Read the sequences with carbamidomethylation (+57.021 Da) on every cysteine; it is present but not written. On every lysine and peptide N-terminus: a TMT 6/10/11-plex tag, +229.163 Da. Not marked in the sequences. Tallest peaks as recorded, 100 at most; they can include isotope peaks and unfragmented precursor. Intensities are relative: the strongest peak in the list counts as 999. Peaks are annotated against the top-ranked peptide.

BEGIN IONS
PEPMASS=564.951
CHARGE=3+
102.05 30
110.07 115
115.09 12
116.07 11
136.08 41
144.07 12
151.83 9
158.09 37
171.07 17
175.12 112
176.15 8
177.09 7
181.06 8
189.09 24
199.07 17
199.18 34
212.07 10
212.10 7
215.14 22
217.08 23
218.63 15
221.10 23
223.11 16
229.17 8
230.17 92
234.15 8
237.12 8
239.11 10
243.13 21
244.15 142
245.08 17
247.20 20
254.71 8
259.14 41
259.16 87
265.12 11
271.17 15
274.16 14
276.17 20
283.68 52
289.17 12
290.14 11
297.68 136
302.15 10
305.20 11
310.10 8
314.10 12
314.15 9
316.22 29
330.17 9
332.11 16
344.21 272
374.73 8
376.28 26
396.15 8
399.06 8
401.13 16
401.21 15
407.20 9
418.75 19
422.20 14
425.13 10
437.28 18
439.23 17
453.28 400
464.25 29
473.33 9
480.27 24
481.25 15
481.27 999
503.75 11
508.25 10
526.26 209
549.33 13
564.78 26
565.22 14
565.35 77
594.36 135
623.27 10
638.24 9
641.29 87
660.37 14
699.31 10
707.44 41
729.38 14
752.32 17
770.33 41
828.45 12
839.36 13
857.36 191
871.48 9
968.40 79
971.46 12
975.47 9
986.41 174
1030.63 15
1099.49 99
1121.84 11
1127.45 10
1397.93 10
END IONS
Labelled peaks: 175.12 y1 +R, 276.17 y2 +T, 439.23 y3 +Y, 526.26 y4 +S, 641.29 y5 +D, 770.33 y6 +E, 857.36 y7 +S, 986.41 y8 +E, 1099.49 y9 +L, 344.21 b1 +N, 481.27 b2 +H, 594.36 b3 +L, 297.68 b3^2, 707.44 b4 +L, 418.75 b5^2 +E, 158.09 y1-NH3, 259.14 y2-NH3, 422.20 y3-NH3, 508.25 y4-H2O, 752.32 y6-H2O, 839.36 y7-H2O, 968.40 y8-H2O, 464.25 b2-NH3, 289.17 b3-NH3^2, 316.22 a1, 453.28 a2, 189.09 int(ES-CO), 199.07 int(ES-H2O), 215.14 int(LE-CO), 217.08 int(ES), 237.12 int(YT-CO), 243.13 int(LE), 245.08 int(ED), 265.12 int(YT), 314.10 int(SED-H2O), 330.17 int(LES), 332.11 int(SED), 102.05 imm E, 110.07 imm H, 136.08 imm Y, 230.17 intact tag
Leading candidate: NHLLESEDSYTR, very strong, 99%
Modifications: only the fixed ones | Cleavages seen: 11 of 11 | Organism: Homo sapiens | Neutral mass: 1691.831 Da | Stretches of unproven order: none

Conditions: Origin (species): Homo sapiens. The study measures time-resolved protein secretion of the hepatocyte cell lines HepG2 and HepaRG after acute-phase stimulation with IL1b or IL6, using short serum-free collection windows over several days. It also tests ADAM and matrix metalloprotease inhibitors, such as TAPI-0, for their effect on cell surface shedding. Samples were multiplexed with TMT labels. Conditions of this sample: material: secretome (cell culture supernatant). Digestion: trypsin. Instrument = Q Exactive.